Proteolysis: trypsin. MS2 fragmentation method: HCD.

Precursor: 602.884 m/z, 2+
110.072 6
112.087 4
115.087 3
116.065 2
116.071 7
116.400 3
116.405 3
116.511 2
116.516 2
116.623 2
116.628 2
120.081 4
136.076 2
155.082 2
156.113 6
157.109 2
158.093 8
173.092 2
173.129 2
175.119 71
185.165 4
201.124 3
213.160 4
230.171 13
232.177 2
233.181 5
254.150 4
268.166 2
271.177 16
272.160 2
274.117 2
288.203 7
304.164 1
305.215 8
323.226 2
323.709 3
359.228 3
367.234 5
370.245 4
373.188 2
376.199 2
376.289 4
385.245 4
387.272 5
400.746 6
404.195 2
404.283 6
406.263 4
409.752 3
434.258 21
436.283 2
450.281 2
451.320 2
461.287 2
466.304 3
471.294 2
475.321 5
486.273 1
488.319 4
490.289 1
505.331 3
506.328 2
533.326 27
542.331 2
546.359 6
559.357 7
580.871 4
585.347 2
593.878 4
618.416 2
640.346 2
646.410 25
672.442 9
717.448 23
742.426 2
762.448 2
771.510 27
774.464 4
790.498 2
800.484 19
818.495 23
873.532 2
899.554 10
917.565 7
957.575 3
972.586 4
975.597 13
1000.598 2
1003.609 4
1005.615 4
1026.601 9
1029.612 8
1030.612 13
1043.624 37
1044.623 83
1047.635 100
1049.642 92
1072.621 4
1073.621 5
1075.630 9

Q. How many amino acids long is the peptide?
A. 8 residues.

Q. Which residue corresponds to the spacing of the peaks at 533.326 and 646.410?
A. It works out to 113.084, which fits leucine or isoleucine (L/I) (residue mass 113.084).

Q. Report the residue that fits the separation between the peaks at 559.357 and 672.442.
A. It works out to 113.085, which fits leucine or isoleucine (L/I) (residue mass 113.084).

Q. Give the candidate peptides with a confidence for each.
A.
1. (tmtpro)-EVIATVIR, 99%

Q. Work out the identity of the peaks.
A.
  175.12 y1
  288.20 y2
  387.27 y3
  488.32 y4
  559.36 y5
  672.44 y6
  771.51 y7
  434.26 b1
  533.33 b2
  646.41 b3
  717.45 b4
  818.50 b5
  917.57 b6
  157.11 y1-H2O
  158.09 y1-NH3
  271.18 y2-NH3
  370.25 y3-NH3
  471.29 y4-NH3
  542.33 y5-NH3
  800.48 b5-H2O
  899.55 b6-H2O
  406.26 a1
  505.33 a2
  618.42 a3
  790.50 a5
  593.88 parent-H2O++
  254.15 ATV-H2O internal
  272.16 ATV internal
  385.25 VIAT internal
  112.09 imm R-NH3
  305.22 tag ion

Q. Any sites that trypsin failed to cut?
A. Zero missed sites.